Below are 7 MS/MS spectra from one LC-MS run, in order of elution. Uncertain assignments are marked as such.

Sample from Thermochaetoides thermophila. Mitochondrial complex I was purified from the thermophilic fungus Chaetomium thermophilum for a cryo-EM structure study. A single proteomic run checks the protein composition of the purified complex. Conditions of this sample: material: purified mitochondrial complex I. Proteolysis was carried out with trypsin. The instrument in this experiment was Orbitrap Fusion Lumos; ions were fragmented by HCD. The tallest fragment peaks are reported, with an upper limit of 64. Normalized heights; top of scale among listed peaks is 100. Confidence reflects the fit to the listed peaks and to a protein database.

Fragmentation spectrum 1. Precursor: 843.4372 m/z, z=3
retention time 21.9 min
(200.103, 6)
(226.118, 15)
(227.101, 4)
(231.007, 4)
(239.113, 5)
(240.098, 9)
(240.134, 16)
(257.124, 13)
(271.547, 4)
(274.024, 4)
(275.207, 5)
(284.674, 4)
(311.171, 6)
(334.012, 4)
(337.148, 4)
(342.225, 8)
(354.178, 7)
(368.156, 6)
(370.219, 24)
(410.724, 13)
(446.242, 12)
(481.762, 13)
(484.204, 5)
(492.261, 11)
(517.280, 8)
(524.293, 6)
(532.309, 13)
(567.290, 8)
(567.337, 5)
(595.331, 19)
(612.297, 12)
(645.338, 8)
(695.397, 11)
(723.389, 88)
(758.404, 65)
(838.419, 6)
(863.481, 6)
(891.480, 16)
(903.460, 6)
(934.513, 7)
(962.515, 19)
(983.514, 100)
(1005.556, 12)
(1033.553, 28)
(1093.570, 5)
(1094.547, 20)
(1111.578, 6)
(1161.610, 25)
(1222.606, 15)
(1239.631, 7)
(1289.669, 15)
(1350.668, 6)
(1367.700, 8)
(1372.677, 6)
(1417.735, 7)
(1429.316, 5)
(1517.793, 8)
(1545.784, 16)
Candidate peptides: {"RNVPGAQPAAAQQQQPQPEEQKK": "near certain, 99%"}
Elemental formula: C106H174N36O36
Fragment assignments: 200.10 (internal-AQ); 226.12 (internal-QP); 227.10 (internal-PE); 240.13 (internal-PAA); 257.12 (internal-QQ); 275.21 (y2); 311.17 (internal-NVP); 342.23 (a3); 354.18 (internal-QQP); 370.22 (b3); 410.72 (b8++); 446.24 (b9++); 481.76 (b10++); 484.20 (internal-QPEE); 492.26 (y8++); 517.28 (b11++); 524.29 (b5); 532.31 (y4); 567.29 (internal-PAAAQQ); 567.34 (a6); 595.33 (b6); 612.30 (internal-PEEQK); 645.34 (b13++); 695.40 (a7); 723.39 (b7); 758.40 (y6); 863.48 (a9); 891.48 (b9); 903.46 (y16++); 962.52 (b10); 983.51 (y8); 1005.56 (a11); 1033.55 (b11); 1093.57 (y9-H2O); 1094.55 (y9-NH3); 1111.58 (y9); 1161.61 (b12); 1222.61 (y10-NH3); 1239.63 (y10); 1289.67 (b13); 1350.67 (y11-NH3); 1367.70 (y11); 1417.74 (b14); 1517.79 (a15); 1545.78 (b15)

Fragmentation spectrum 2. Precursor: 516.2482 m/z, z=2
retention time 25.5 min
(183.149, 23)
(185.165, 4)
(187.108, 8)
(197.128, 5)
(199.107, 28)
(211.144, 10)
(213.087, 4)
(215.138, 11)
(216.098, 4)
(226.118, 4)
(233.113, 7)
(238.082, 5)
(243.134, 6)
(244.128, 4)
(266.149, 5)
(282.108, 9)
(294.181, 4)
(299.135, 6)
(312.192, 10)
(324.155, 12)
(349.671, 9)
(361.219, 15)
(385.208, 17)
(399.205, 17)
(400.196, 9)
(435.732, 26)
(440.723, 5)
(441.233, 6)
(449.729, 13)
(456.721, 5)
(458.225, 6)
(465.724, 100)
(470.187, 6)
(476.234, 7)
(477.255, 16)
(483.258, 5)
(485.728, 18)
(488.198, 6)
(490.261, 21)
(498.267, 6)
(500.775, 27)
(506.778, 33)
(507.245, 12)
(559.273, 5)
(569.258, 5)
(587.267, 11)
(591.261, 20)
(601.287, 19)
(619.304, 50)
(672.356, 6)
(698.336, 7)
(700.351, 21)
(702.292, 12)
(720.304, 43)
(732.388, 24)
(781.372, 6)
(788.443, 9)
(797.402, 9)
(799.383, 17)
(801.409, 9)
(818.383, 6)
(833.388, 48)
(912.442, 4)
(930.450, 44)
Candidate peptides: {"TPLEDKDVD": "near certain, 99%"}
Elemental formula: C43H70N10O19
Fragment assignments: 183.15 (internal-PL-CO); 199.11 (b2); 211.14 (internal-PL); 215.14 (internal-LE-CO); 233.11 (y2); 243.13 (internal-LE); 244.13 (internal-DK); 294.18 (b3-H2O); 312.19 (b3); 400.20 (b7++); 440.72 (b8-H2O++); 441.23 (b4); 449.73 (b8++); 456.72 (y8-H2O++); 458.23 (y4-H2O); 465.72 (y8++); 476.23 (y4); 488.20 (internal-EDKD); 507.25 (precursor-H2O++); 591.26 (y5); 698.34 (internal-PLEDKD); 702.29 (y6-H2O); 720.30 (y6); 781.37 (b7-H2O); 799.38 (b7); 833.39 (y7)

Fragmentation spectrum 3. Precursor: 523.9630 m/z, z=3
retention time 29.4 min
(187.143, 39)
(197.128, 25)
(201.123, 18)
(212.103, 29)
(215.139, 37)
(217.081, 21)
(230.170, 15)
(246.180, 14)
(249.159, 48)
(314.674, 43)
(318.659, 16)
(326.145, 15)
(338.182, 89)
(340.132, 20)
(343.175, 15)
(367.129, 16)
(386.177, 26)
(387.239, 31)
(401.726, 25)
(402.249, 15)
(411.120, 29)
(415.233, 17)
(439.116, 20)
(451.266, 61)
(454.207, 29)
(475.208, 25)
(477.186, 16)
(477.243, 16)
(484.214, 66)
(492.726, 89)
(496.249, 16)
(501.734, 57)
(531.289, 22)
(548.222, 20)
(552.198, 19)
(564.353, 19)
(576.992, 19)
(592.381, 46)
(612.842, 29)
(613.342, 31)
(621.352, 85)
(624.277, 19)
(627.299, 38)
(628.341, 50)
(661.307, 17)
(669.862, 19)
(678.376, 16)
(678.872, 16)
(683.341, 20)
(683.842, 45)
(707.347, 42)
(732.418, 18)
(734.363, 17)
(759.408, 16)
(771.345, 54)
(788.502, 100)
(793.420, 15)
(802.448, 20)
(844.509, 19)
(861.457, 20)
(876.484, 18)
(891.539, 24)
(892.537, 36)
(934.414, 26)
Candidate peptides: {"ITNPNNQPVAFKVK": "very likely, 90%"}
Elemental formula: C71H116N20O20
Fragment assignments: 187.14 (a2); 197.13 (b2-H2O); 215.14 (b2); 246.18 (y2); 326.15 (internal-NPN); 415.23 (internal-PVAF); 454.21 (internal-PNNQ); 592.38 (y5); 612.84 (y11-NH3++); 613.34 (y11-NH3++ isotope); 621.35 (y11++); 669.86 (y12-NH3++); 678.38 (y12++); 678.87 (y12++ isotope); 788.50 (y7)

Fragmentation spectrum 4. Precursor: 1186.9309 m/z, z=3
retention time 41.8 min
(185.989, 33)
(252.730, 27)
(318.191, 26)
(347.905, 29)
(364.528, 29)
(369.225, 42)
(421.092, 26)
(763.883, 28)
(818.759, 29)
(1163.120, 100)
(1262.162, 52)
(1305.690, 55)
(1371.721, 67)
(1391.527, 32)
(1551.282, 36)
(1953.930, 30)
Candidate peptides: {"EASGLSDTTSSPTPGGLGSLSTALGSTGSVASVKEPPR": "toss-up, 60%"}
Fragment assignments: 369.23 (y3); 1163.12 (y25++); 1262.16 (y27++); 1305.69 (y28++); 1371.72 (y14); 1551.28 (y33++)

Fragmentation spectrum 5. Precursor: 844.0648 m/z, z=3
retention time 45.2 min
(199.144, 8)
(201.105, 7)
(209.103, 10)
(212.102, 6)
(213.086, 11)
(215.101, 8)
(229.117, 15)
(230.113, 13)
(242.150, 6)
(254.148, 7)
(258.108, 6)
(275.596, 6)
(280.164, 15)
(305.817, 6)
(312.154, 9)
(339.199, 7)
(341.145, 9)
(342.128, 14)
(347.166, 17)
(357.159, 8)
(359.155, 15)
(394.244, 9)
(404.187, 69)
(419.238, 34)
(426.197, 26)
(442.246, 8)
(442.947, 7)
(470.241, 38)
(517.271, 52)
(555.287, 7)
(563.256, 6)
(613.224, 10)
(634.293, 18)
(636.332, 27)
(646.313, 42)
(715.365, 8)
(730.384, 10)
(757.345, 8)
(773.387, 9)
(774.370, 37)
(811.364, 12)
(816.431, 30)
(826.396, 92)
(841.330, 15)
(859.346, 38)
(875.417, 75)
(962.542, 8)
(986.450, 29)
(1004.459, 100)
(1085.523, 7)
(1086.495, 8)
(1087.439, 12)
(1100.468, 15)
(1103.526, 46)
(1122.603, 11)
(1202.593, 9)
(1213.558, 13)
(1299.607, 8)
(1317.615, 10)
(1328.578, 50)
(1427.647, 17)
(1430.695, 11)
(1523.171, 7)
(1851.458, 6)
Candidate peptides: {"LGAPMPDEMGTIDVVETQEIGGDR": "near certain, 99%"}
Elemental formula: C105H172N28O40S2
Fragment assignments: 199.14 (internal-VV); 212.10 (internal-TQ-H2O); 213.09 (internal-PD); 215.10 (internal-DV); 229.12 (internal-ID); 230.11 (internal-TQ); 242.15 (b3); 258.11 (internal-QE); 339.20 (b4); 341.15 (internal-ETQ-H2O); 342.13 (internal-PDE); 347.17 (y3); 357.16 (internal-GAPM); 359.16 (internal-ETQ); 404.19 (y4); 442.25 (a5); 470.24 (b5); 517.27 (y5); 646.31 (y6); 757.35 (y7-NH3); 774.37 (y7); 811.36 (b8); 875.42 (y8); 986.45 (y9-H2O); 1004.46 (y9); 1085.52 (y10-H2O); 1086.50 (y10-NH3); 1100.47 (b11); 1103.53 (y10); 1202.59 (y11); 1213.56 (b12); 1299.61 (y12-H2O); 1317.62 (y12); 1328.58 (b13); 1427.65 (b14); 1430.70 (y13)

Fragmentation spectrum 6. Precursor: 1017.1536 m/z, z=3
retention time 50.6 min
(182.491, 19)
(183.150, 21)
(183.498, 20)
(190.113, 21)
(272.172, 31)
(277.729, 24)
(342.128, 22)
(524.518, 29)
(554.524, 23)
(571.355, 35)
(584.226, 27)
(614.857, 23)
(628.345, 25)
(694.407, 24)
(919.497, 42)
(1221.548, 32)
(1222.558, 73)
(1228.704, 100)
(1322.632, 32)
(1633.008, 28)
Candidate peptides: {"SSNPDTPDEYMIIDNEPLVNAYISVPR": "toss-up, 60%"}
Fragment assignments: 272.17 (y2); 342.13 (internal-PDE); 571.36 (y5); 584.23 (b6-H2O); 614.86 (y11++); 919.50 (y8); 1228.70 (y11)

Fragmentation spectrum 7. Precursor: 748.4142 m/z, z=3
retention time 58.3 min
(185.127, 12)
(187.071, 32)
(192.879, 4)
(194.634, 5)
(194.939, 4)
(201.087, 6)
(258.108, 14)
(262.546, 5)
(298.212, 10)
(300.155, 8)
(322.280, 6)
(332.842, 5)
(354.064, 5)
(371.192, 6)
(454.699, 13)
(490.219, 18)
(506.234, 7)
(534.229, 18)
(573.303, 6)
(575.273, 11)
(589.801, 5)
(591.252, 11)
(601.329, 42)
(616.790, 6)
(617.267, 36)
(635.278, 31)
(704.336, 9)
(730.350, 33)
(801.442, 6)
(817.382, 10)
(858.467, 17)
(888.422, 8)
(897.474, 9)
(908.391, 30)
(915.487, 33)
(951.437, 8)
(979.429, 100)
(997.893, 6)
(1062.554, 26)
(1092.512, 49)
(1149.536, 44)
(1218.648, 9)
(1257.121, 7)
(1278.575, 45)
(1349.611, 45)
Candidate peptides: {"LALIDAIESVGVFGGTVPESLR": "very likely, 90%"}
Elemental formula: C101H167N25O32
Fragment assignments: 185.13 (b2); 298.21 (b3); 300.16 (internal-IDA); 601.33 (y5); 801.44 (y7); 858.47 (y8); 897.47 (y9-H2O); 915.49 (y9); 1062.55 (y10); 1218.65 (y12)